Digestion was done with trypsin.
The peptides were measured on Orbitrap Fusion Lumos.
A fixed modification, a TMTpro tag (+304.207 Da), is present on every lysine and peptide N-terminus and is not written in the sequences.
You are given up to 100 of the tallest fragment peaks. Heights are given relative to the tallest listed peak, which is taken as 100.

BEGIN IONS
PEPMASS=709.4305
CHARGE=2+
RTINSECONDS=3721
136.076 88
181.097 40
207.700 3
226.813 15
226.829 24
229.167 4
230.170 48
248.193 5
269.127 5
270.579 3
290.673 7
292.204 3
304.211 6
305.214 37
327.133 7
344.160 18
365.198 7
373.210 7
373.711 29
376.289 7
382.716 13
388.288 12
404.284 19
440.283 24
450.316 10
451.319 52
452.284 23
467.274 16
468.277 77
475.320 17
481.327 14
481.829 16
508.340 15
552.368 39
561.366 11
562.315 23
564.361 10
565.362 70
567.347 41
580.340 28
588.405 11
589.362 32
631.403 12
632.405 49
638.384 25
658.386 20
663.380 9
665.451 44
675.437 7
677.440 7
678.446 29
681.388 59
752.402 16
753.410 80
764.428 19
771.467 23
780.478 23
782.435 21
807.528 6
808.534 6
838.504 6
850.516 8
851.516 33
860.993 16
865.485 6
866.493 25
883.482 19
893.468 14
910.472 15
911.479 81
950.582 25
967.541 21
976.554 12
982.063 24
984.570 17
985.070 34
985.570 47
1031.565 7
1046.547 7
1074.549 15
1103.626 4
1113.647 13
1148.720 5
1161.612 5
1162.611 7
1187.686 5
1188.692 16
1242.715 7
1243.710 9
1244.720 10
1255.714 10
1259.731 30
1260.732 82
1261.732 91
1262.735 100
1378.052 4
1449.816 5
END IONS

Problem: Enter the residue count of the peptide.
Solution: The peptide has 7 residues.

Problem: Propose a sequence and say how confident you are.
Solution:
#1 YVADLTK: 99%

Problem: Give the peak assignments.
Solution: y1 (451.32); y2 (552.37); y3 (665.45); y4 (780.48); y5 (851.52); y6 (950.58); b1 (468.28); b2 (567.35); b3 (638.38); b4 (753.41); b5 (866.49); b6 (967.54); a1 (440.28); a5 (838.50); Y immonium (136.08); cleaved tag (305.21)
Apparently also in the isolation window: VAISGQDADLAGIKR, charge 3, m/z 708.09; its peaks: b2 (475.32); b3 (588.41); b4 (675.44); b9 (1161.61); y9 (1262.74)